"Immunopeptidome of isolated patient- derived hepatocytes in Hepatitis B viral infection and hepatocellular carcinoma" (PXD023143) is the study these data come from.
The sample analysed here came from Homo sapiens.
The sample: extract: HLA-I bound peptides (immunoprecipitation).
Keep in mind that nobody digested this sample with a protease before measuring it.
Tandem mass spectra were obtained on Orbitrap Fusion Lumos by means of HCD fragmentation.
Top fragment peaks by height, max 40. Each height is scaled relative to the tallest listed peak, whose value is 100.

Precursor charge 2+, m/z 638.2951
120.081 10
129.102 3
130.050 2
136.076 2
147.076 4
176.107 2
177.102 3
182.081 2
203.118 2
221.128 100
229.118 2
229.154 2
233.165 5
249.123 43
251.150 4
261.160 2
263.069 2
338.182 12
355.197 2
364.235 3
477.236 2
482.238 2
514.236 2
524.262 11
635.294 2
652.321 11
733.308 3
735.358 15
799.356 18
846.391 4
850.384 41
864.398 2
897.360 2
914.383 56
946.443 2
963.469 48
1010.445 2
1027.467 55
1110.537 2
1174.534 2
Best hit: TFIDM[Oxidation]QWRY [0.99]
Elemental formula: C59H82N14O16S
Calculated monoisotopic mass: 1274.5754 Da
Precursor mass error: +0.2 ppm
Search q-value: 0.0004
Organism: Homo sapiens
Measured neutral mass: 1274.576 Da
Order not fixed by the main ion series: none
Identified fragments:
imm(F): 120.081
imm(Y): 136.076
y1: 182.081
a2: 221.128
internal ID: 229.118
internal FI-CO: 233.165
b2: 249.123
internal FI: 261.160
internal DM[Oxidation]: 263.069
y2: 338.182
b4: 477.236
y7-CH4SO(2+): 482.238
y7(2+): 514.236
y3: 524.262
y4-NH3: 635.294
y4: 652.321
y5-CH4SO: 735.358
y5: 799.356
y6-CH4SO: 850.384
y6-NH3: 897.360
y6: 914.383
y7-CH4SO: 963.469
y7-NH3: 1010.445
y7: 1027.467
y8-CH4SO: 1110.537
y8: 1174.534